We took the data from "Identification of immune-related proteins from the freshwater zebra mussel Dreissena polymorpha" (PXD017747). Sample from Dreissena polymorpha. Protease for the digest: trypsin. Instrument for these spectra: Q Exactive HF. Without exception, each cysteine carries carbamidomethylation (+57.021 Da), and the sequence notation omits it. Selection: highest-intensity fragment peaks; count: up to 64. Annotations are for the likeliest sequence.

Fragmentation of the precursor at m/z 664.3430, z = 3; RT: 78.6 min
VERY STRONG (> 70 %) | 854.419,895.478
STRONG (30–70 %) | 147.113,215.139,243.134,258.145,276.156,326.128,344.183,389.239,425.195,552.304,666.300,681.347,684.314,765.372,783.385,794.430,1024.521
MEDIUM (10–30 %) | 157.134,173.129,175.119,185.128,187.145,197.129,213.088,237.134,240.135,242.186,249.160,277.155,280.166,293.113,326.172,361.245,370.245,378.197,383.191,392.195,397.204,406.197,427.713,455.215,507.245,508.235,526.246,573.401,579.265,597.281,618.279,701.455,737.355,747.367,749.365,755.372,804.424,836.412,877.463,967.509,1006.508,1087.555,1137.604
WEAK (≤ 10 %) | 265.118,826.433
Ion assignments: 147.113 (y1 +K) | 276.156 (y2 +E) | 389.239 (y3 +L) | 552.304 (y4 +Y) | 681.347 (y5 +E) | 794.430 (y6 +L) | 895.478 (y7 +T) | 1024.521 (y8 +E) | 1137.604 (y9 +L) | 326.128 (b3 +MGH) | 425.195 (b4 +V) | 526.246 (b5 +T) | 597.281 (b6 +A) | 684.314 (b7 +S) | 783.385 (b8 +V) | 392.195 (b8++) | 854.419 (b9 +A) | 427.713 (b9++) | 967.509 (b10 +L) | 258.145 (y2-H2O) | 877.463 (y7-H2O) | 1006.508 (y8-H2O) | 508.235 (b5-H2O) | 579.265 (b6-H2O) | 666.300 (b7-H2O) | 765.372 (b8-H2O) | 383.191 (b8-H2O++) | 836.412 (b9-H2O) | 397.204 (a4) | 157.134 (internal AL-CO) | 185.128 (internal AL) | 187.145 (internal TL-CO) | 197.129 (internal TL-H2O) | 215.139 (internal TL) | 237.134 (internal HV) | 243.134 (internal LE) | 249.160 (internal YL-CO) | 265.118 (internal EY-CO) | 277.155 (internal YL) | 293.113 (internal EY) | 326.172 (internal LET-H2O) | 344.183 (internal LET) | 406.197 (internal LEY) | 507.245 (internal TLEY)
Match: MGHVTASVALETLEYLEK - 99%
Formula: C88H143N21O29S; Share of listed intensity explained: 84%; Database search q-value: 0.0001; Source protein: Aminopeptidase (DPMN_193970, A0A9D3Y1E4); Location: 713-730; Organism: Dreissena polymorpha; Neutral mass: 1990.007 Da